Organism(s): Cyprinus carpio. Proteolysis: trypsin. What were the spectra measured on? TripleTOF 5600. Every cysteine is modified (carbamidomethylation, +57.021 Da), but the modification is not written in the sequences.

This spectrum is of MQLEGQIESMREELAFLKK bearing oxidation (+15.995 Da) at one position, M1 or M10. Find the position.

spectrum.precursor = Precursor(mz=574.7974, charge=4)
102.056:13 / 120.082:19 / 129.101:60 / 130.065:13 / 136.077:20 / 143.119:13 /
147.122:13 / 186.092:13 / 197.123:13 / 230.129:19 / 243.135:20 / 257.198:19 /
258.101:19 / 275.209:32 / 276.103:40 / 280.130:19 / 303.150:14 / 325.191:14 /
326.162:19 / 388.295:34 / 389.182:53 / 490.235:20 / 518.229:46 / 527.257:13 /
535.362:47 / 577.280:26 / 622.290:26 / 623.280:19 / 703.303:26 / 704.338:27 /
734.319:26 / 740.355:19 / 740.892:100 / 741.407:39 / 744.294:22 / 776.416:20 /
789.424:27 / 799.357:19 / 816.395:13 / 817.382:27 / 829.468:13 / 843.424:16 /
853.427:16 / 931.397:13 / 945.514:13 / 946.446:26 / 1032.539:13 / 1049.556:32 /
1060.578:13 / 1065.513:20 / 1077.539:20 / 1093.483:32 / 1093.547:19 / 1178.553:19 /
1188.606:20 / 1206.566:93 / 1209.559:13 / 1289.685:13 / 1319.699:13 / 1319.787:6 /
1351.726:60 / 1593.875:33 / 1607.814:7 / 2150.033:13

The modification is on M1: M(ox)QLEGQIESMREELAFLKK. A modification at M1 accounts for b3 at 389.182, y12²⁺ at 740.892 and y11 at 1351.726, whereas one at M10 does not.

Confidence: secure
Peak labels: 102.056 (immonium E) | 120.082 (immonium F) | 257.198 (y2-H2O) | 275.209 (y2) | 276.103 (b2) | 388.295 (y3) | 389.182 (b3) | 490.235 (a4) | 518.229 (b4) | 535.362 (y4) | 703.303 (b6) | 740.892 (y12²⁺) | 799.357 (b7-NH3) | 816.395 (b7) | 946.446 (b16-NH3²⁺) | 1351.726 (y11) | 1593.875 (y13) | 2150.033 (b18)